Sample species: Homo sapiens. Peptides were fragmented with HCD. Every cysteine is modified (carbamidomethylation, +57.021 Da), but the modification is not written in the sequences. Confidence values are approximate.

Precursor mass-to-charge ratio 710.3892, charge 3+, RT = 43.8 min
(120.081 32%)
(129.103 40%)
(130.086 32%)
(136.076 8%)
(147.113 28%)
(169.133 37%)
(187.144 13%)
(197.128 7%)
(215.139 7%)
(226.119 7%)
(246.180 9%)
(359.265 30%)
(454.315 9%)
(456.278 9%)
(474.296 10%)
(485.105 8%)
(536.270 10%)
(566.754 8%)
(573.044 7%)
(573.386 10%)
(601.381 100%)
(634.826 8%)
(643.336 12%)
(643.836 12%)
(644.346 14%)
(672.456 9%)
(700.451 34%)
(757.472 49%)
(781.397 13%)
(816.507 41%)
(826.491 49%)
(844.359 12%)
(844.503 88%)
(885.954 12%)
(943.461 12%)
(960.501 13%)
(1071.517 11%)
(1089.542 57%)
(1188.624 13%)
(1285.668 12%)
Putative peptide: RIIAFVGSPVEDNEKDLVK (prob. 99%)
Modifications: none; Elemental formula: C95H157N25O30; Precursor mass error: -3.3 ppm; Protein: 26S proteasome non-ATPase regulatory subunit 4 (PSMD4, P55036); Location: 108-126; Species: Homo sapiens; Precursor neutral mass: 2128.146 Da; Order not fixed by the main ion series: R1-A4, P9-V10, D12-K15
Peak assignments: 120.081 [F immonium], 129.103 [y1-H2O], 130.086 [y1-NH3], 147.113 [y1], 169.133 [internal PV-CO], 197.128 [internal PV], 246.180 [y2], 359.265 [y3], 454.315 [b4], 456.278 [y4-H2O], 474.296 [y4], 536.270 [y9-H2O^2], 573.386 [a5], 601.381 [b5], 634.826 [y11-NH3^2], 643.336 [y11^2], 643.836 [y11^2 iso1], 672.456 [a6], 700.451 [b6], 757.472 [b7], 816.507 [a8], 826.491 [b8-H2O], 844.503 [b8], 885.954 [b16^2], 960.501 [y8], 1089.542 [y9], 1285.668 [y11]